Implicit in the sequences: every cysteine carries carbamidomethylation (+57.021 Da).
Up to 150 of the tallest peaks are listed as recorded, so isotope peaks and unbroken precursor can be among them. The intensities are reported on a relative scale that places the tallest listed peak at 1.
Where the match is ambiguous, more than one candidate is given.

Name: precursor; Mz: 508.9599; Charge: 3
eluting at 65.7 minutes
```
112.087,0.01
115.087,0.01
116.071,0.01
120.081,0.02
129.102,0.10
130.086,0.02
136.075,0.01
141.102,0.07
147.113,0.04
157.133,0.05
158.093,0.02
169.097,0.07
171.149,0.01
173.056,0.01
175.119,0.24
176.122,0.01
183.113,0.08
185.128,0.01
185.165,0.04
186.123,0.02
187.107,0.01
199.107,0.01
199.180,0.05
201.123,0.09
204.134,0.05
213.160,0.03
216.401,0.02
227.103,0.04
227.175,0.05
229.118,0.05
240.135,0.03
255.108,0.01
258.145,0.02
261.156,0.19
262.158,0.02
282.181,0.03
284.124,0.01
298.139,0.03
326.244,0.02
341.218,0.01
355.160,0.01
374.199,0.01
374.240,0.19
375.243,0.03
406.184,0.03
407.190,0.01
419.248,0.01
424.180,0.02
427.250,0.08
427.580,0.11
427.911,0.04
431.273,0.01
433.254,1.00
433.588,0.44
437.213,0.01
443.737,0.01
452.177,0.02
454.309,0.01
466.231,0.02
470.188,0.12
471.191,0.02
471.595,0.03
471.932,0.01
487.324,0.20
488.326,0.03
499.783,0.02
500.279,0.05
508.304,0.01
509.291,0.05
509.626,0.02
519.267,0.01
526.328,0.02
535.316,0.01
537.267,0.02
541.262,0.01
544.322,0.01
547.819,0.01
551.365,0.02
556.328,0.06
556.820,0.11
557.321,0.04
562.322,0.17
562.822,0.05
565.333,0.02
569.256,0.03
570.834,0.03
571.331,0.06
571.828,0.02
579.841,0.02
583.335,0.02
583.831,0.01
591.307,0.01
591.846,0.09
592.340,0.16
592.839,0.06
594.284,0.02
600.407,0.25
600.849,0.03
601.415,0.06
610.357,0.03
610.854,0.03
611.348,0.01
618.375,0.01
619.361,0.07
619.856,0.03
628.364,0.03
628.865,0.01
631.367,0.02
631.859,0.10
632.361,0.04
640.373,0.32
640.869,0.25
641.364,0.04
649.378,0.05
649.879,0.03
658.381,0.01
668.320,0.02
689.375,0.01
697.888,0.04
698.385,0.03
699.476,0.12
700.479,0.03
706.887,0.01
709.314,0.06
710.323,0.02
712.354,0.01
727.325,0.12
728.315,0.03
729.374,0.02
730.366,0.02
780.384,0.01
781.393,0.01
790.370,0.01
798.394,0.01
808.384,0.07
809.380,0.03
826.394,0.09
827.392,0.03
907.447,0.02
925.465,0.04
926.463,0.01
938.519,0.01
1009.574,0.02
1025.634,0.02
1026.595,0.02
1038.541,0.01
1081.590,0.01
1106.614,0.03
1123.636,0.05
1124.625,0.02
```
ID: EKPEAGDVVILLGGK
Match probability: 0.99
Could also be: n/a
Intensity explained: 30%
Cleavages seen: 9 of 14
Protein match: Phosphoribosylformylglycinamidine synthase (IGS65_007835, A0AAX1K1G7)
Residues: 436-450
Species: Streptococcus mutans
Precursor neutral mass: 1523.858 Da
Order not fixed by the main ion series: E1-K2, P3-D7
Explained peaks: y1-H2O = 129.102, y1-NH3 = 130.086, y1 = 147.113, b3-H2O++ = 169.097, y2-H2O = 186.123, y2-NH3 = 187.107, y2 = 204.134, b2-H2O = 240.135, b2 = 258.145, y3 = 261.156, y3 13C = 262.158, b6-NH3++ = 298.139, int VIL = 326.244, int LLGG = 341.218, b7-H2O++ = 355.160, y4 = 374.240, y4 13C = 375.243, b4-H2O = 466.231, int PEAGD = 470.188, int PEAGD 13C = 471.191, y5 = 487.324, y5 13C = 488.326, b5-H2O = 537.267, int PEAGDV = 569.256, b6-H2O = 594.284, y6 = 600.407, y6 13C = 601.415, y7 = 699.476, y7 13C = 700.479, b7-H2O = 709.314, b7-H2O 13C = 710.323, b7 = 727.325, a8 = 798.394, b8-H2O = 808.384, b8-H2O 13C = 809.380, b8 = 826.394, b8 13C = 827.392, b9-H2O = 907.447, b9 = 925.465, b9 13C = 926.463, b10 = 1038.541

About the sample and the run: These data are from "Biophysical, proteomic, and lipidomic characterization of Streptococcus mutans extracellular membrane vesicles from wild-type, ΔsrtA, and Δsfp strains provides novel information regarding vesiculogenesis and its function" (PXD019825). Sample: Streptococcus mutans serotype C. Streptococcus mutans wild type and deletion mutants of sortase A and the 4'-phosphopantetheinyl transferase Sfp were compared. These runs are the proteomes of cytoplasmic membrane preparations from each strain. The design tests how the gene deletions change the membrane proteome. Sample conditions: material: cytoplasmic membrane; medium: Terleckyj defined medium; genotype: srtA deletion. Proteins were digested with trypsin. Mass spectrometer used: Q Exactive HF.